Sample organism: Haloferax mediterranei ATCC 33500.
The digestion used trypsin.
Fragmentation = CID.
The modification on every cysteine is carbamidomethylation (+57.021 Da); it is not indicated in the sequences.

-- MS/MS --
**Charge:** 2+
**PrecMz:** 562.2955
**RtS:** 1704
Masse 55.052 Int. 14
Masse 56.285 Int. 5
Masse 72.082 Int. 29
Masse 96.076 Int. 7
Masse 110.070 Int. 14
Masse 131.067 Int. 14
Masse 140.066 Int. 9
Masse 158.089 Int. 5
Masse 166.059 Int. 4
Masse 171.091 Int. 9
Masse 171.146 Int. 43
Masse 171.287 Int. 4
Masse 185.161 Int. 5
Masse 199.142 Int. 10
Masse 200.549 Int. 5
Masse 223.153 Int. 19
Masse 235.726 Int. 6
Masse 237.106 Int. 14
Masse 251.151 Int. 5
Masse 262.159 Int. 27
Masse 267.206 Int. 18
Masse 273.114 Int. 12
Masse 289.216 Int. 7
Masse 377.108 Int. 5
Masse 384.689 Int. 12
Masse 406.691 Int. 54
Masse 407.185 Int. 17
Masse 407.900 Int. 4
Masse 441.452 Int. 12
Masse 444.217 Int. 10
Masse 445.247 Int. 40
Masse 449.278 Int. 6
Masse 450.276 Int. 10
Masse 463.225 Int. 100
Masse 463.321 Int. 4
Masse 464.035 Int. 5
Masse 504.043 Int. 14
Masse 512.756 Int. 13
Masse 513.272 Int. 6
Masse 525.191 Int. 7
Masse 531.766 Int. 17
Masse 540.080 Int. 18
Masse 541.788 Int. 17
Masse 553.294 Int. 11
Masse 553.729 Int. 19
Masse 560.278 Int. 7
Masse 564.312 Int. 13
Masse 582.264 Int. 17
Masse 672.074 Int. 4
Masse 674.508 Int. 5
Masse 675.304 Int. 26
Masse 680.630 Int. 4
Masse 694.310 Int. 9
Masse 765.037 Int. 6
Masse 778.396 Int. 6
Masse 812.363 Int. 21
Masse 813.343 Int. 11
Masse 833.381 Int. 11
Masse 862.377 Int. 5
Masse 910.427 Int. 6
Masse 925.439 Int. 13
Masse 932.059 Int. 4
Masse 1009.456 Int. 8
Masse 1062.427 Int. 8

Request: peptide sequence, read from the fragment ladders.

The precursor's neutral mass is 1122.576 Da, given m/z 562.2955 and charge 2+.

y ladder, read from the C-terminal end, beginning with water plus a proton (19.018):
y 445.247: +426.229 = residues not identified by this step
y 560.278: +115.031 = D
y 675.304: +115.026 = D
y 812.363: +137.059 = H
y 925.439: +113.076 = L/I
The gap from the last y ion to the whole peptide (MH+) is 198.14, which corresponds to a gap consistent with V + V

We read the b series from the N-terminus, starting from a proton (1.007):
b2 199.142: +198.135 = a gap consistent with V + V
b4 449.278: +250.136 = perhaps H + L/I (order unknown)
b5 564.312: +115.034 = D
b7 778.396: +214.084 = perhaps D + V (order unknown)
What remains between the final b ion and the whole peptide (MH+, less water)? 327.18 = residues not identified by this step

From b 778.396, y 445.247 and the neutral mass: 99.05 = V

Partial sequence: [gap 198.135]LHDDV[gap 327.18]. L is written for L/I.

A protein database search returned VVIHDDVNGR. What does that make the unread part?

- VV: calculated 198.137, observed 198.135
- NGR: calculated 327.166, observed 327.18
Calculated mass 1122.578 Da; observed 1122.576 Da.

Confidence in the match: 99%
Explained peaks:
immonium V	72.082
immonium H	110.070
y1-NH3+	158.089
a2+	171.146
b2+	199.142
y7++	406.691
y4+	445.247
b4+	449.278
y8++	463.225
y9++	512.756
precursor-H2O++	553.294
y5+	560.278
b5+	564.312
y6+	675.304
b7+	778.396
y7+	812.363
y8+	925.439